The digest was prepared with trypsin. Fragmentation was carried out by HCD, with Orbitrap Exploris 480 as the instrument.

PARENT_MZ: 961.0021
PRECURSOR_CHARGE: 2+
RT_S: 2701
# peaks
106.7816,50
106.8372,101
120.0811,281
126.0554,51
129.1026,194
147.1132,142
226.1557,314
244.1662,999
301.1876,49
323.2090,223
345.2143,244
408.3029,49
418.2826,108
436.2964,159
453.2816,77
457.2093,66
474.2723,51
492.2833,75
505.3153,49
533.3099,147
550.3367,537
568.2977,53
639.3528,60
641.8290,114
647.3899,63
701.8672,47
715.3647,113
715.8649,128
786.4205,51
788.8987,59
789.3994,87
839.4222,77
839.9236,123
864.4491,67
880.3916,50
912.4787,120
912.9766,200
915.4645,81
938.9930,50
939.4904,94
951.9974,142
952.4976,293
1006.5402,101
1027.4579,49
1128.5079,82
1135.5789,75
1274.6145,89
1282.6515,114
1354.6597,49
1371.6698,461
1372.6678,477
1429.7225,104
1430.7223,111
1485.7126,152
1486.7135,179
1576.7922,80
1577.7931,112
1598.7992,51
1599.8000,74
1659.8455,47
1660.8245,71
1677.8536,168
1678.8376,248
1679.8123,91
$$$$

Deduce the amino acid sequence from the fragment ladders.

Given a precursor m/z of 961.0021 and a charge of 2+, the neutral mass equals 1919.990 Da.

y ions, from the C-terminus, starting at water plus a proton (19.018):
y1 147.1132: +128.0954 = K
y2 244.1662: +97.0530 = P
y3 345.2143: +101.0481 = T
y4 492.2833: +147.0690 = F
y5 639.3528: +147.0695 = F
y6 786.4205: +147.0677 = F
y7 915.4645: +129.0440 = E
y? 1274.6145: +359.1500 = a stretch of undetermined residues
y? 1371.6698: +97.0553 = P
y? 1485.7126: +114.0428 = N
y? 1598.7992: +113.0866 = L/I
Remaining mass between the last y ion and MH+: 322.20 = a stretch of undetermined residues

b ladder, read from the N-terminal end, beginning with a proton (1.007):
b? 323.2090: +322.2017 = a stretch of undetermined residues
b? 436.2964: +113.0874 = L/I
b? 550.3367: +114.0403 = N
b? 647.3899: +97.0532 = P
b? 1006.5402: +359.1503 = a stretch of undetermined residues
b? 1135.5789: +129.0387 = E
b? 1282.6515: +147.0726 = F
b? 1429.7225: +147.0710 = F
b? 1576.7922: +147.0697 = F
From the last b ion to the whole peptide (MH+ - H2O): 326.19 = a stretch of undetermined residues

Together the steps give [322.2017]LNP[359.1503]EFFFTPK, with each open stretch written as its mass. I and L are not distinguished.

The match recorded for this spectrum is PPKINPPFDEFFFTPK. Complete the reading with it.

322.2017 = PPK (calculated 322.200)
359.1503 = PFD (calculated 359.148)
The peptide's calculated mass is 1919.982 Da.

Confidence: 0.99
Peak identities: {"imm. F": 120.08, "y1-H2O": 129.10, "y1": 147.11, "y2-H2O": 226.16, "y2": 244.17, "b3": 323.21, "y3": 345.21, "b4-H2O": 418.28, "b4": 436.30, "internal PKIN": 453.28, "internal PPFD": 457.21, "y4-H2O": 474.27, "y4": 492.28, "b5-NH3": 533.31, "b5": 550.34, "b10²⁺": 568.30, "y5": 639.35, "b11²⁺": 641.83, "b6": 647.39, "b12²⁺": 715.36, "b12²⁺ M+1": 715.86, "y6": 786.42, "b13²⁺": 788.90, "b13²⁺ M+1": 789.40, "b14²⁺": 839.42, "b14²⁺ M+1": 839.92, "y15²⁺": 912.48, "y15²⁺ M+1": 912.98, "y7": 915.46, "precursor-H2O²⁺": 952.00, "precursor-NH3²⁺": 952.50, "b9": 1006.54, "b10": 1135.58, "y10": 1274.61, "b11": 1282.65, "y11": 1371.67, "y11 M+1": 1372.67, "b12": 1429.72, "b12 M+1": 1430.72, "y12": 1485.71, "y12 M+1": 1486.71, "b13": 1576.79, "b13 M+1": 1577.79, "y13": 1598.80, "y13 M+1": 1599.80, "b14-NH3": 1660.82}